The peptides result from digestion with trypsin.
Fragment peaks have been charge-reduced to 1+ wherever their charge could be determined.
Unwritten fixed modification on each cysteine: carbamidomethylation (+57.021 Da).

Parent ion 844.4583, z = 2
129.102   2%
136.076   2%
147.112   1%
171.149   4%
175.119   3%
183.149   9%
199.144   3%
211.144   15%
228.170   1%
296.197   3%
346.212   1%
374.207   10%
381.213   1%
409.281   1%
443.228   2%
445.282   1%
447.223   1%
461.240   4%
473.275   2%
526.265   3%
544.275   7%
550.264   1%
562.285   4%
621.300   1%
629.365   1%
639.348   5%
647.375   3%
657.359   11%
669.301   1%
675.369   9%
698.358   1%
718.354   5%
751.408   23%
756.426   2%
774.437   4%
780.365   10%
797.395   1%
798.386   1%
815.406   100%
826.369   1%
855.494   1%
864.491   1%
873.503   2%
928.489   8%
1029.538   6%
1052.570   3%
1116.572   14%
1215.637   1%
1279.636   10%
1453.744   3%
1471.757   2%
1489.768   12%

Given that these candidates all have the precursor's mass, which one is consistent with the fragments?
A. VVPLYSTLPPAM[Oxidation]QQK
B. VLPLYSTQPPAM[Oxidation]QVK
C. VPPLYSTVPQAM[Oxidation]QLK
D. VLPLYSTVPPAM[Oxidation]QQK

Option: A; peptide: VVPLYSTLPPAM[Oxidation]QQK. Matched b and y ions per candidate: 14 for A, 2 for B, 2 for C and 7 for D.

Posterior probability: 99%
Fragment assignments: y1-H2O+ (129.102), Imm-Y (136.076), y1+ (147.112), a2+ (171.149), PL-CO internal (183.149), b2+ (199.144), PL internal (211.144), b3+ (296.197), PLY internal (374.207), b4+ (409.281), PLYS internal (461.240), VPLY internal (473.275), y4+ (550.264), PLYST internal (562.285), y5+ (621.300), PPAM[Oxidation]QQ internal (669.301), PLYSTL internal (675.369), y6+ (718.354), y7-CH4SO+ (751.408), y7-NH3+ (798.386), y7+ (815.406), b8-H2O+ (855.494), y8-CH4SO+ (864.491), b8+ (873.503), y8+ (928.489), y9+ (1029.538), y10-CH4SO+ (1052.570), y10+ (1116.572), y11-CH4SO+ (1215.637), y11+ (1279.636), y13-H2O+ (1471.757), y13+ (1489.768)